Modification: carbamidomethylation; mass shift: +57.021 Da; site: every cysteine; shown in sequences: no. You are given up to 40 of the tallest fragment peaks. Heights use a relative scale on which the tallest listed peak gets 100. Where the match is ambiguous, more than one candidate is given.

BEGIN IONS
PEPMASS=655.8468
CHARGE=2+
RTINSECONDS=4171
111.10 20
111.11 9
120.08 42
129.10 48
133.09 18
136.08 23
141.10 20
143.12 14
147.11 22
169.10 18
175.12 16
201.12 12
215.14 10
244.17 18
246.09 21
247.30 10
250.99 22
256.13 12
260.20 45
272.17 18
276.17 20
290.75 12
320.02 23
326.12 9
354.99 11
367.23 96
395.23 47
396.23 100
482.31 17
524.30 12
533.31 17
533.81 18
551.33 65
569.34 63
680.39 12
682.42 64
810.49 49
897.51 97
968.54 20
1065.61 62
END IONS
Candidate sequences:
* MNPASGALSPLPR 99%
Mods: none
Formula: C56H95N17O17S
Monoisotopic mass: 1309.6813 Da
Matched intensity: 52%
Protein: AMMECR1-like protein (AMMECR1L, Q6DCA0)
Species: Homo sapiens
Fragment assignments: 141.10 int(PA-CO) | 169.10 int(PA) | 175.12 y1 | 201.12 int(LS) | 246.09 b2 | 256.13 int(PAS) | 272.17 y2 | 326.12 b3-NH3 | 395.23 int(SPLP) | 482.31 y4 | 524.30 y11-H2O^2+ | 533.31 y11^2+ | 551.33 y5-H2O | 569.34 y5 | 682.42 y6 | 810.49 y8 | 897.51 y9 | 968.54 y10 | 1065.61 y11

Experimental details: Sample: Homo sapiens. Digest: trypsin. Dissociation method: HCD.